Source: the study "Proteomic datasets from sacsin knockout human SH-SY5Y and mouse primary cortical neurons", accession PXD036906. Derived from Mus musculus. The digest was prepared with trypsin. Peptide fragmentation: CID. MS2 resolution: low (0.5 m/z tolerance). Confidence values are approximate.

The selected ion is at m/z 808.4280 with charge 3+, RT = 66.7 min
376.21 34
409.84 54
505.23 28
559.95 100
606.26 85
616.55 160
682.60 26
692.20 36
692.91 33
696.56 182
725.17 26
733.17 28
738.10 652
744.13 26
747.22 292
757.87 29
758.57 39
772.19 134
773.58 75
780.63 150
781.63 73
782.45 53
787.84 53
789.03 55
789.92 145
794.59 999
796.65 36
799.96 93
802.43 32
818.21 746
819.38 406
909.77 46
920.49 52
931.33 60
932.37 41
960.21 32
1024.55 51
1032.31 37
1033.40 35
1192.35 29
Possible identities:
#1 [+229.1629]-LFTFH[+57.0215]ADIC[+57.0215]TLPDTEK[+229.1629] | 70%
#2 other | 30%
Neutral mass: 2422.262 Da
Peak labels:
376.21 34 y_1+
409.84 54 ?
505.23 28 y_2+
559.95 100 b_7++
606.26 85 y_3+
616.55 160 b_8++
682.60 26 ?
692.20 36 ?
692.91 33 ?
696.56 182 b_9++
725.17 26 ?
733.17 28 ?
738.10 652 b_4+ or b_10-H2O++
744.13 26 ?
747.22 292 b_10++
757.87 29 ?
758.57 39 ?
772.19 134 ?
773.58 75 ?
780.63 150 ?
781.63 73 ?
782.45 53 ?
787.84 53 ?
789.03 55 ?
789.92 145 ?
794.59 999 b_11-H2O++
796.65 36 ?
799.96 93 ?
802.43 32 precursor-H2O+++
818.21 746 y_5+
819.38 406 y_5+ isotope
909.77 46 ?
920.49 52 ?
931.33 60 y_6+
932.37 41 ?
960.21 32 ?
1024.55 51 b_15++
1032.31 37 ?
1033.40 35 ?
1192.35 29 y_8+